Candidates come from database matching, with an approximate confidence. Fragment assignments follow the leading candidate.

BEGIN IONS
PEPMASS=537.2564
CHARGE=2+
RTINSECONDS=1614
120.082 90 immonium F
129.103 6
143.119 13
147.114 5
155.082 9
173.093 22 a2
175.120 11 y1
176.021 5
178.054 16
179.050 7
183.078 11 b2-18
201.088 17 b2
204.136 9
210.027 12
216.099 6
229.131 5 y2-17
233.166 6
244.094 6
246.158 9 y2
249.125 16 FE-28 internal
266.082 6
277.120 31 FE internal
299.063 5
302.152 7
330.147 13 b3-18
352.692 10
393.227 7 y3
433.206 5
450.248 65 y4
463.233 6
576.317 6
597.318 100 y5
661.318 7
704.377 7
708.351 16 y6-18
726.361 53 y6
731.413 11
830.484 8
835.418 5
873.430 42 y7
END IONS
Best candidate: EAFEFGFAR
Certainty: almost certain
PTMs: none | Formula: C51H68N12O14 | Error: +0.4 ppm | Matched intensity: 73% | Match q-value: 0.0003 | Precursor neutral mass: 1072.498 Da | Residues the ladder does not order: E1-A2

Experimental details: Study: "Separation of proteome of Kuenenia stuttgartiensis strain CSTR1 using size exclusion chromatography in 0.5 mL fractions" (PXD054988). This one is from Candidatus Kuenenia stuttgartensis. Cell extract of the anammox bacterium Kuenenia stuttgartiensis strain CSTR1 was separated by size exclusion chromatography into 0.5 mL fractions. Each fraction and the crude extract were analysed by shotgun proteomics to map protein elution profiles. Recorded for this sample: run type: fraction series; strain: CSTR1; material: cell extract; extract: size exclusion fraction F3 (0.5 mL); fraction: F3. Digestion enzyme: trypsin. The measurements used Orbitrap Fusion as the mass spectrometer and HCD for fragmentation.